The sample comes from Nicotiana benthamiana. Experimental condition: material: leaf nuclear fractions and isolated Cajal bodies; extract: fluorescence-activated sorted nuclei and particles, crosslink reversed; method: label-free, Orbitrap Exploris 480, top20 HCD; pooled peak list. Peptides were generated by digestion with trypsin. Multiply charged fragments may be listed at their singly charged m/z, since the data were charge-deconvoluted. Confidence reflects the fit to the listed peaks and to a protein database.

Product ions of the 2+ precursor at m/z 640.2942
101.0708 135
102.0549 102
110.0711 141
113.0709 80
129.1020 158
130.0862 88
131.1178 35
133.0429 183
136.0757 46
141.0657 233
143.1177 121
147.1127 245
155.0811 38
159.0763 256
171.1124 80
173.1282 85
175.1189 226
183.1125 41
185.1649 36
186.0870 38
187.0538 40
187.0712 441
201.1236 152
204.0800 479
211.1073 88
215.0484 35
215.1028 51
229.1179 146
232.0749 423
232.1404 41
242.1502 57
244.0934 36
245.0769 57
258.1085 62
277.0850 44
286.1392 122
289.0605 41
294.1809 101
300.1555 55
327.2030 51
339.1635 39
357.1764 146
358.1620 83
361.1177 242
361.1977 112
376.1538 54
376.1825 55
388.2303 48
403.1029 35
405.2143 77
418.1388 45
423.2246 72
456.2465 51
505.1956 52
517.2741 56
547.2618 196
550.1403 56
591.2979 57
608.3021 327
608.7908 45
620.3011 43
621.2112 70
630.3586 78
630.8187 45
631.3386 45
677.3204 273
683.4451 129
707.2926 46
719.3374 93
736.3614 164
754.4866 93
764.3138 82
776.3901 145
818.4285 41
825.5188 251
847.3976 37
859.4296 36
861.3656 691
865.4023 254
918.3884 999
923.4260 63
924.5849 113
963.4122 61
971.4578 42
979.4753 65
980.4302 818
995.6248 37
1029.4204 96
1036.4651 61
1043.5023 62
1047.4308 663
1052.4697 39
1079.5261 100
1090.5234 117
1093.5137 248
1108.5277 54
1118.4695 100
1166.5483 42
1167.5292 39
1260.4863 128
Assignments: 101.0708 -> imm Q, 102.0549 -> imm E, 129.1020 -> y1-H2O, 130.0862 -> y1-NH3, 147.1127 -> y1, 159.0763 -> a2, 187.0712 -> b2, 294.1809 -> y2, 300.1555 -> b3, 358.1620 -> int EID, 405.2143 -> y3-H2O, 423.2246 -> y3, 547.2618 -> y9++, 608.3021 -> y5, 719.3374 -> y6-NH3, 736.3614 -> y6, 847.3976 -> y7-H2O, 865.4023 -> y7, 963.4122 -> y8-NH3, 980.4302 -> y8, 1093.5137 -> y9
Proposed peptide: GEIDEQGQEFK (prob. 0.99)
Modified residues: none
Molecular formula: C54H82N14O22
Precursor mass error: +0.8 ppm
Matched intensity: 30%
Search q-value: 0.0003
Order taken from the database: G1-E2, G7-Q8